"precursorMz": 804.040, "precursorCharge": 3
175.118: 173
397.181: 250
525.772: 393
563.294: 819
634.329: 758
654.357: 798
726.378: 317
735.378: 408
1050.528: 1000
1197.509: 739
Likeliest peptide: RPDVVSPGGNAYGEEM[Oxidation]TATC[Propionamide]LR
Probability: 0.40
Could also be: none in contention
Peaks accounted for:
175.118: 173 "y1"
397.181: 250 "int(PGGNA)"
525.772: 393 "b11(2+)"
563.294: 819 "y4"
634.329: 758 "y5"
654.357: 798 "b6"
726.378: 317 "unknown"
735.378: 408 "y6"
1050.528: 1000 "b11"
1197.509: 739 "y10"

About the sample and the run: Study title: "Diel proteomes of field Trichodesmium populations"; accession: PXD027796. Hand-picked colonies rinsed in filtered seawater, collected on 0.2 µm filters and flash frozen; SDS protein extraction, tube-gel trypsin digestion; 4 h C18 nanoLC gradient on a Q Exactive HF, MS1 m/z 380-1280, data-dependent acquisition. The sample: organism: Trichodesmium; material: colonies of mixed morphology; setting: open ocean surface, subtropical Atlantic; extract: SDS protein extract, tryptic digest. Enzymatic digestion was performed using trypsin. MS/MS acquired on Q Exactive HF.